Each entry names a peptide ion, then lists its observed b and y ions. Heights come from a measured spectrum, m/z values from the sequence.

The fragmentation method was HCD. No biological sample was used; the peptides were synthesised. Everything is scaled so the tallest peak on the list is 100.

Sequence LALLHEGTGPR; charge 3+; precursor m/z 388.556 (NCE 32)
- 175.119  4.3 y(1)
- 185.128  26.3 b(2)
- 272.172  2.7 y(2)
- 274.681  0.2 b(5)^2
- 298.213  1.7 b(3)
- 329.193  6.3 y(3)
- 377.186  100.0 y(7)^2
- 430.241  4.4 y(4)
- 433.728  19.2 y(8)^2
- 487.262  49.4 y(5)
- 490.270  5.9 y(9)^2
- 495.274  0.2 b(10)^2
- 525.788  9.5 y(10)^2
- 548.355  0.1 b(5)
- 616.305  64.1 y(6)
- 753.364  37.5 y(7)
- 866.448  10.5 y(8)
- 979.532  0.2 y(9)

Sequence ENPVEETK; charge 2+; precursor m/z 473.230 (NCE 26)
- 147.113  6.9 y(1)
- 244.093  22.6 b(2)
- 248.160  9.7 y(2)
- 351.687  100.0 y(6)^2
- 377.203  7.2 y(3)
- 408.709  1.9 y(7)^2
- 506.246  26.6 y(4)
- 605.314  10.3 y(5)
- 702.367  91.8 y(6)
- 816.410  1.3 y(7)

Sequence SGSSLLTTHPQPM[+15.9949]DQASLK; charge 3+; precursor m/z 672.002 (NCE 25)
- 145.061  13.1 b(2)
- 147.113  10.4 y(1)
- 232.093  13.6 b(3)
- 319.125  5.9 b(4)
- 432.209  12.0 b(5)
- 453.223  3.4 y(8)^2
- 545.293  7.4 b(6)
- 546.325  3.8 y(5)
- 565.779  11.5 y(10)^2
- 634.309  15.6 y(11)^2
- 684.832  14.6 y(12)^2
- 735.356  58.7 y(13)^2
- 791.898  100.0 y(14)^2
- 848.440  35.5 y(15)^2
- 877.904  15.6 b(17)^2
- 891.956  29.5 y(16)^2
- 905.440  7.6 y(8)
- 935.472  18.0 y(17)^2
- 1130.551  7.5 y(10)

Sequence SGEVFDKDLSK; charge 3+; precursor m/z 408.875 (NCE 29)
- 145.061  57.2 b(2)
- 147.113  32.9 y(1)
- 234.145  36.0 y(2)
- 274.103  29.4 b(3)
- 295.679  6.8 y(5)^2
- 347.229  36.6 y(3)
- 353.193  11.5 y(6)^2
- 373.172  6.2 b(4)
- 426.727  83.1 y(7)^2
- 462.256  34.4 y(4)
- 476.261  62.7 y(8)^2
- 540.782  18.7 y(9)^2
- 569.293  79.0 y(10)^2
- 590.351  41.3 y(5)
- 705.378  73.5 y(6)
- 852.446  100.0 y(7)
- 878.389  5.5 b(8)
- 951.515  18.7 y(8)
- 991.473  3.7 b(9)

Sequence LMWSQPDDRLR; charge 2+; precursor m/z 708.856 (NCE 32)
- 175.119  55.7 y(1)
- 245.132  36.1 b(2)
- 288.203  22.3 y(2)
- 386.209  20.4 y(6)^2
- 431.211  26.3 b(3)
- 444.304  84.6 y(3)
- 450.238  10.9 y(7)^2
- 493.754  24.6 y(8)^2
- 518.243  21.7 b(4)
- 559.331  58.3 y(4)
- 586.794  100.0 y(9)^2
- 646.302  23.0 b(5)
- 652.314  48.2 y(10)^2
- 674.358  5.2 y(5)
- 771.411  42.5 y(6)
- 858.381  5.3 b(7)
- 899.469  4.8 y(7)
- 973.408  6.6 b(8)
- 986.501  16.6 y(8)
- 1129.510  10.4 b(9)
- 1172.581  9.6 y(9)
- 1242.594  12.8 b(10)

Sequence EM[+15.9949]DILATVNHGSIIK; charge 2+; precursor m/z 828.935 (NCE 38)
- 147.113  39.4 y(1)
- 260.197  39.1 y(2)
- 277.085  58.3 b(2)
- 373.281  6.6 y(3)
- 392.112  100.0 b(3)
- 460.313  23.1 y(4)
- 484.780  3.5 y(9)^2
- 505.196  26.6 b(4)
- 517.334  77.6 y(5)
- 520.298  4.2 y(10)^2
- 576.840  5.2 y(11)^2
- 654.393  80.9 y(6)
- 699.340  2.4 b(13)^2
- 768.436  55.4 y(7)
- 867.505  25.1 y(8)
- 968.552  51.7 y(9)
- 1039.589  76.0 y(10)
- 1152.674  49.1 y(11)
- 1265.758  3.6 y(12)
- 1380.785  8.9 y(13)

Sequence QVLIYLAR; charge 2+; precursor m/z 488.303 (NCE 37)
- 175.119  33.2 y(1)
- 228.134  13.7 b(2)
- 246.156  10.7 y(2)
- 341.218  4.9 b(3)
- 359.240  21.3 y(3)
- 454.302  0.5 b(4)
- 522.303  100.0 y(4)
- 617.366  0.9 b(5)
- 635.388  62.5 y(5)
- 730.450  0.9 b(6)
- 748.472  99.0 y(6)
- 847.540  8.1 y(7)

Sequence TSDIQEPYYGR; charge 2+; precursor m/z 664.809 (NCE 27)
- 175.119  6.1 y(1)
- 189.087  10.7 b(2)
- 232.140  9.6 y(2)
- 304.114  58.7 b(3)
- 328.164  1.7 y(5)^2
- 395.204  5.8 y(3)
- 417.198  15.4 b(4)
- 456.714  3.6 y(7)^2
- 513.256  2.1 y(8)^2
- 545.257  9.3 b(5)
- 558.267  5.6 y(4)
- 655.320  100.0 y(5)
- 674.299  12.1 b(6)
- 784.362  48.0 y(6)
- 912.421  58.9 y(7)
- 1025.505  10.1 y(8)
- 1140.532  12.8 y(9)